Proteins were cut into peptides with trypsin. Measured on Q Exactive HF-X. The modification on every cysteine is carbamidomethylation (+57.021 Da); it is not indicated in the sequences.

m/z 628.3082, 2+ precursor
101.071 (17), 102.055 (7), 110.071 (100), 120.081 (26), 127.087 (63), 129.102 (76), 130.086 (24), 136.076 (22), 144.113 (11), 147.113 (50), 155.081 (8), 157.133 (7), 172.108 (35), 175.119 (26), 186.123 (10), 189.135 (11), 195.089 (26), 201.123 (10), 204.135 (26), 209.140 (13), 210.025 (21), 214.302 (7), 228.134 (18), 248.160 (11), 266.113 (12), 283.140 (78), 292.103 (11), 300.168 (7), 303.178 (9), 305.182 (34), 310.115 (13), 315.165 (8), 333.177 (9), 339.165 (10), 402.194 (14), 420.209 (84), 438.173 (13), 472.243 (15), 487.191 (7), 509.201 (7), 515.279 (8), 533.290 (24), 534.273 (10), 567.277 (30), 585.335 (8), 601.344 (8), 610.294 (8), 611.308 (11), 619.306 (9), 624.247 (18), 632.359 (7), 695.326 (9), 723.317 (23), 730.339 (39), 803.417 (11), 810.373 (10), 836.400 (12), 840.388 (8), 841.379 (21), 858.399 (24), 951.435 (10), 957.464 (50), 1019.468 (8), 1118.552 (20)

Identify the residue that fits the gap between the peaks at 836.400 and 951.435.
Spacing 115.035 -> asparagine (N) with deamidation, residue mass 115.027.

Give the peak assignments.
147.113 [y1], 248.160 [y2], 305.182 [y3], 420.209 [y4], 533.290 [y5], 632.359 [y6], 1118.552 [y10], 195.089 [b2], 310.115 [b3], 438.173 [b4], 624.247 [b5], 723.317 [b6], 836.400 [b7], 951.435 [b8], 129.102 [y1-H2O], 130.086 [y1-NH3], 402.194 [y4-H2O], 515.279 [y5-H2O], 292.103 [b3-H2O], 695.326 [a6], 619.306 [p-H2O²⁺], 487.191 [int GDQW], 101.071 [imm(Q)], 110.071 [imm(H)]

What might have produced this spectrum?
HGDQWVLN[Deamidated]GTK
Confidence: secure